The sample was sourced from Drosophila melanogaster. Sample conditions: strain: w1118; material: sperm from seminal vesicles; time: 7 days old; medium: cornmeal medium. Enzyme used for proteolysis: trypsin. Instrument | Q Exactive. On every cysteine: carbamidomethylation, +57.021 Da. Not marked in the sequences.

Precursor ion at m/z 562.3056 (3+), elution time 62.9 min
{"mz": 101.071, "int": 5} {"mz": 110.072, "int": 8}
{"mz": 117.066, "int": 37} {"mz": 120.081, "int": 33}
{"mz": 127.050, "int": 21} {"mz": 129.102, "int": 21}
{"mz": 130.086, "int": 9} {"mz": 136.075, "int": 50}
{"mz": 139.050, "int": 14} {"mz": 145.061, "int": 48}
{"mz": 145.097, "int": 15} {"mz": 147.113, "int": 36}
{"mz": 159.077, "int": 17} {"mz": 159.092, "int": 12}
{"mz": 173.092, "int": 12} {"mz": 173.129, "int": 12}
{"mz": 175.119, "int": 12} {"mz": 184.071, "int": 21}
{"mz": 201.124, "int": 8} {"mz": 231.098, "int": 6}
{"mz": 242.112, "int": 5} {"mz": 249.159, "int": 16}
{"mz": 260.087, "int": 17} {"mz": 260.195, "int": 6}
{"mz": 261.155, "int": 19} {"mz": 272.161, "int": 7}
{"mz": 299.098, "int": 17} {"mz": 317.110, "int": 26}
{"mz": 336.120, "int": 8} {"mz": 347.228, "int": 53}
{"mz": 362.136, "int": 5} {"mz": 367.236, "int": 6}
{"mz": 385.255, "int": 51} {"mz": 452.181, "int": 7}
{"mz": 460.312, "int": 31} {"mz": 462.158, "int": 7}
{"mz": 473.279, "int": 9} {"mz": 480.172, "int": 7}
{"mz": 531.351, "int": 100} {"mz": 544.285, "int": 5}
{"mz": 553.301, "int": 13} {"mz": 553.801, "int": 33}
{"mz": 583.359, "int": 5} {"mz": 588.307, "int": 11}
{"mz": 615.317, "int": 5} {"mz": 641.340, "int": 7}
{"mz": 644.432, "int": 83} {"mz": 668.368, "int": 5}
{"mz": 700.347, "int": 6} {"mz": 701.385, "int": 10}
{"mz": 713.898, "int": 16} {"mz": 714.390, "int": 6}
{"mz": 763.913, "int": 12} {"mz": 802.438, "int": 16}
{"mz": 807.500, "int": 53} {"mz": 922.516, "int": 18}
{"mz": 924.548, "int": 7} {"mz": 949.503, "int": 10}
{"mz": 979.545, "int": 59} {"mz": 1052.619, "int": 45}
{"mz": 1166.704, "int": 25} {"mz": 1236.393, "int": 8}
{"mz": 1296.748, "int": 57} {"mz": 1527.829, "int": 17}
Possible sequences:
* SATEMLPVTVRDPIR: very likely, 90%
Formula: C72H125N21O23S
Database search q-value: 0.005
Protein: Uncharacterized protein, isoform B (Dmel\CG15824, Q9VPV1)
Position in protein: 587-601
Protein's organism: Drosophila melanogaster
Order not fixed by the main ion series: S1-A2, T3-E4, P7-D12, P13-I14
Peak assignments:
m/z 159.077: b2
m/z 175.119: y1
m/z 242.112: b3-H2O
m/z 385.255: y3
m/z 583.359: y10++
m/z 763.913: y13++
m/z 1052.619: y9
m/z 1296.748: y11